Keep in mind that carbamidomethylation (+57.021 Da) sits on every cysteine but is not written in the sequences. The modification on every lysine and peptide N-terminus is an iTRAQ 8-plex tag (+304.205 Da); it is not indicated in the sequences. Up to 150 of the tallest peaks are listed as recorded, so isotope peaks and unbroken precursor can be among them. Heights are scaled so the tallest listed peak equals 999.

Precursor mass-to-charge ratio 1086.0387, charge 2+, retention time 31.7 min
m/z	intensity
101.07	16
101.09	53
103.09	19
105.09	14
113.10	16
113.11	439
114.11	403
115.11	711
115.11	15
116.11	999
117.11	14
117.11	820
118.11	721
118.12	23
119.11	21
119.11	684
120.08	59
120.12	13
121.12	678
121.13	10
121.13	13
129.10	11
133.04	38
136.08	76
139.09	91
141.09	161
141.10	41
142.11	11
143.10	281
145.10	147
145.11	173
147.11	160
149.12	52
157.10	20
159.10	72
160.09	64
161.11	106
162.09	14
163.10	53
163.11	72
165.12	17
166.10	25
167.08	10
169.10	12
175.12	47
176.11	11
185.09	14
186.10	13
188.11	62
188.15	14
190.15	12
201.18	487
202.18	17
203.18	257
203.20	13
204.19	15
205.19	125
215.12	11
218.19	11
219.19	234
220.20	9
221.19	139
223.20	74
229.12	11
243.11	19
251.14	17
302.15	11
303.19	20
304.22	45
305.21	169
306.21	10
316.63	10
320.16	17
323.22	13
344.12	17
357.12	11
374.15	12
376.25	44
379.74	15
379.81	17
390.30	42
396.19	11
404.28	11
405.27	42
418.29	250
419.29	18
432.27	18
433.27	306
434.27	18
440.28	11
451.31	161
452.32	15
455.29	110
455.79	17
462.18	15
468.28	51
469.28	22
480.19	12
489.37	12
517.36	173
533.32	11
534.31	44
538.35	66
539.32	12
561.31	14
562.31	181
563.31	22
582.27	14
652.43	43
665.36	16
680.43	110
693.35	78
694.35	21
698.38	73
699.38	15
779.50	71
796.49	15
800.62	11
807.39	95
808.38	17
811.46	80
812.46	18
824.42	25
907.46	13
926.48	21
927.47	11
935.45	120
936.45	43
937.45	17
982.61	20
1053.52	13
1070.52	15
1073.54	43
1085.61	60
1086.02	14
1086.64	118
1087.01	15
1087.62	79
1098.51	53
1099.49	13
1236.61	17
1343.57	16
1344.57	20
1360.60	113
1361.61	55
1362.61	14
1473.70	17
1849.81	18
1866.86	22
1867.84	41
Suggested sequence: QEMNQYFDLCSK
Certainty: high
PTMs: only the fixed ones
Calculated monoisotopic mass: 2170.0648 Da
Matched intensity: 60%
Bond coverage: 11 of 11
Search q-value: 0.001
Species: Microcystis aeruginosa
Measured neutral mass: 2170.063 Da
Residues the ladder does not order: none
Ions assigned:
- tag reporter, 116.11
- tag reporter, 117.11
- tag reporter, 118.11
- tag reporter, 115.11
- tag reporter, 119.11
- tag reporter, 121.12
- tag reporter, 113.11
- tag reporter, 114.11
- b1+, 433.27
- b2+, 562.31
- cleaved tag, 305.21
- y1+, 451.31
- b5+, 935.45
- b8+, 1360.60
- b4+, 807.39
- y4+, 811.46
- b3+, 693.35
- immonium Y, 136.08
- y3+, 698.38
- y2+, 538.35
- b8+ M+1, 1361.61
- b6+, 1098.51
- a2+, 534.31
- b5+ M+1, 936.45
- y6+, 1073.54
- a1+, 405.27
- immonium C(cam), 133.04
- tag reporter, 118.12
- b2+ M+1, 563.31
- tag reporter, 119.11
- b3+ M+1, 694.35
- y5+, 926.48
- b8-NH3+ M+1, 1344.57
- y4+ M+1, 812.46
- b1+ M+1, 434.27
- y7+, 1236.61
- b9+, 1473.70
- b5+ M+2, 937.45
- b8-NH3+, 1343.57
- immonium Q, 101.07
- a3+, 665.36
- y3+ M+1, 699.38
- tag reporter, 115.11
- y1+ M+1, 452.32
- b8+ M+2, 1362.61
- tag reporter, 117.11
- tag reporter, 120.12
- y5+ M+1, 927.47

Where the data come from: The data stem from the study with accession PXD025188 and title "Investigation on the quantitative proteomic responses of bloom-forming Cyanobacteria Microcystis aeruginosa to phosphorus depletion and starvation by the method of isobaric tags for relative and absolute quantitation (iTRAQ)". The sample was sourced from Microcystis aeruginosa. Conditions of this sample: strain: FACHB-905; material: cells; medium: BG-11 with varied phosphorus; time: 7 days; mixed conditions: phosphorus 5.4 mg/L (2 replicates), 0.054 mg/L (3 replicates), 0 mg/L (3 replicates); fraction: SCX fraction 7. Protease used: trypsin. Spectra were acquired by HCD fragmentation; the instrument was Q Exactive HF.